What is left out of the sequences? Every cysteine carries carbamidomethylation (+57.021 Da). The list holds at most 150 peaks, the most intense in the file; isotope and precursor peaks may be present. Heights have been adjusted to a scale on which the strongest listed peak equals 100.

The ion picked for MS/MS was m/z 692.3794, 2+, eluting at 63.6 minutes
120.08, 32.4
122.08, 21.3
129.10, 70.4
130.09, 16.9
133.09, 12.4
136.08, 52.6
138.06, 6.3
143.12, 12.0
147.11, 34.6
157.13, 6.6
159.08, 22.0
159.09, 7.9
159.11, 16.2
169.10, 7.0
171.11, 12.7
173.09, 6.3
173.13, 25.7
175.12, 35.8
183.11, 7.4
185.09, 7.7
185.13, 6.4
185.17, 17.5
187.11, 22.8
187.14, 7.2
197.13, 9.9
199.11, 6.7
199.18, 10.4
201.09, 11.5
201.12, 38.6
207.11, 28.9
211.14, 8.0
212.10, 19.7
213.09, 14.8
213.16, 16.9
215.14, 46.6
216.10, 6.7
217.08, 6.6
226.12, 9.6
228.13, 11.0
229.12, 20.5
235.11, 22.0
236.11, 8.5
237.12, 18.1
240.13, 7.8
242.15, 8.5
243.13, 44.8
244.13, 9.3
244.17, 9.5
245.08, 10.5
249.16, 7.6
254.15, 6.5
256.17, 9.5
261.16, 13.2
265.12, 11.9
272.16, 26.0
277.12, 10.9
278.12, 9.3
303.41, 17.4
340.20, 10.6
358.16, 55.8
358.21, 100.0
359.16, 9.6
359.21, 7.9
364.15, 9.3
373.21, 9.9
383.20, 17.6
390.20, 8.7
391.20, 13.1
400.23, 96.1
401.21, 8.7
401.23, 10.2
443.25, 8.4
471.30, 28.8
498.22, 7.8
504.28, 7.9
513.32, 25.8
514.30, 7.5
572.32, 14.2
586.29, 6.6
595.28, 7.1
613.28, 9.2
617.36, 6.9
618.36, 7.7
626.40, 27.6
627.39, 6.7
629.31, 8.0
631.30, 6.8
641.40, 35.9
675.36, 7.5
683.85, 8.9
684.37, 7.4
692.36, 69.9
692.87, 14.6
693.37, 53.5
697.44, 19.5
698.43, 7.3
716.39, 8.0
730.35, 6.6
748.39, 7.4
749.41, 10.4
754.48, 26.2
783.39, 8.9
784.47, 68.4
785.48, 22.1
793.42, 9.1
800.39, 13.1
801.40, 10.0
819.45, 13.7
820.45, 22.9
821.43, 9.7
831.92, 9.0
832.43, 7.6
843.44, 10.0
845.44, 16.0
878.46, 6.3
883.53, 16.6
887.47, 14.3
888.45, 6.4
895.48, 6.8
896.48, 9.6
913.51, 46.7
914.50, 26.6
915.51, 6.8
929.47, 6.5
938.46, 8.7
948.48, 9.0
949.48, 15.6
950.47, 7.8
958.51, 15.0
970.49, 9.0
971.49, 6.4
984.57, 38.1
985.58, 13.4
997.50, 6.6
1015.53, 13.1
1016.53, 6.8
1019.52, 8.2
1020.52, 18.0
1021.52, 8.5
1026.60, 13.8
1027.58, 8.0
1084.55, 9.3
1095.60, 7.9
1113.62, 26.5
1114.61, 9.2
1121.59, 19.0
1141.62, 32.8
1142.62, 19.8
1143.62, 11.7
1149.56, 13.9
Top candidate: LEDLESALIPQR, 99%
PTMs: none; Monoisotopic mass: 1382.7405 Da; Precursor mass error: +2.7 ppm; Matched intensity: 24%
Annotated peaks:
y3	400.23
y7	784.47
b3	358.16
y8	913.51
a2	215.14
b2	243.13
y1	175.12
y10	1141.62
y5	626.40
y4	513.32
y7+i	785.48
y10+i	1142.62
y6	697.44
y3-NH3	383.20
y9	1026.60
y10+2i	1143.62
y3+i	401.23
b3+i	359.16
y8-NH3	896.48
Apparently also in the isolation window: TGLETEIGILPNK [z=2] - y1 147.11, b2 159.08, y2 261.16, b3 272.16, y3 358.21, b4 401.21, y4 471.30, y6 641.40, y7 754.48, b8 801.40, y8 883.53, y9 984.57, y10 1113.62

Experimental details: The peptides come from proteins digested with trypsin. MS2 fragmentation method: HCD.